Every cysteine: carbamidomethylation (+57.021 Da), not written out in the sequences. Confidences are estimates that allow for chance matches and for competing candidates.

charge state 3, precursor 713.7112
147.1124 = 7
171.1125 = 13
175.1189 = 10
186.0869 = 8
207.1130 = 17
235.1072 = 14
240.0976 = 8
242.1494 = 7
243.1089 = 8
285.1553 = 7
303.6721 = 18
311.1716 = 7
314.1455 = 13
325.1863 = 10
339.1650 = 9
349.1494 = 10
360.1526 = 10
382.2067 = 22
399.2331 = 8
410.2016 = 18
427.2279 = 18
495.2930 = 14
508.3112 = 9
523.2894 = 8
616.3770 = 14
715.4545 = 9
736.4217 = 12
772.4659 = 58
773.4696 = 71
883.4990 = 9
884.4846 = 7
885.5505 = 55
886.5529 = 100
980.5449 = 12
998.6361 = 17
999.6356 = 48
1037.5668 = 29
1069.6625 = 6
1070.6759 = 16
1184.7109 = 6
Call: AYNVNGLEQIGPFDITFIK 0.90
Molecular formula: C100H151N23O29 | Mass error: +3.3 ppm | Explained intensity: 15% | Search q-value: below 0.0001 | Species: Streptococcus mutans | Observed mass: 2138.112 Da | Order not fixed by the main ion series: A1-Y2, V4-I10, P12-F13, D14-I15, T16-I18
Peak assignments:
147.1124 = 7 = y1
171.1125 = 13 = unknown
175.1189 = 10 = unknown
186.0869 = 8 = unknown
207.1130 = 17 = a2
235.1072 = 14 = b2
240.0976 = 8 = unknown
242.1494 = 7 = unknown
243.1089 = 8 = unknown
285.1553 = 7 = unknown
303.6721 = 18 = unknown
311.1716 = 7 = unknown
314.1455 = 13 = unknown
325.1863 = 10 = unknown
339.1650 = 9 = unknown
349.1494 = 10 = b3
360.1526 = 10 = unknown
382.2067 = 22 = unknown
399.2331 = 8 = unknown
410.2016 = 18 = unknown
427.2279 = 18 = unknown
495.2930 = 14 = unknown
508.3112 = 9 = y4
523.2894 = 8 = unknown
616.3770 = 14 = unknown
715.4545 = 9 = unknown
736.4217 = 12 = y6
772.4659 = 58 = unknown
773.4696 = 71 = unknown
883.4990 = 9 = unknown
884.4846 = 7 = unknown
885.5505 = 55 = unknown
886.5529 = 100 = unknown
980.5449 = 12 = y8
998.6361 = 17 = unknown
999.6356 = 48 = unknown
1037.5668 = 29 = y9
1069.6625 = 6 = unknown
1070.6759 = 16 = unknown
1184.7109 = 6 = unknown
Further peaks fit a co-eluting peptide: LGANAILGVSIAVAR/2 at m/z 712.93, with 171.11: b2, 175.12: y1, 242.15: b3, 427.23: b5, 616.38: y6, 772.47: y8, 885.55: y9, 998.64: y10

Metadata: Origin (species): Streptococcus mutans serotype C. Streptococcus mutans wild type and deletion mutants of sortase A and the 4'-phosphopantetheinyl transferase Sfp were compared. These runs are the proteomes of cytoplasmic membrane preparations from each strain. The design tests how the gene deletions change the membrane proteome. Experimental condition: material: cytoplasmic membrane; medium: Terleckyj defined medium; genotype: wild type. Protease: trypsin. Data acquired on Q Exactive HF.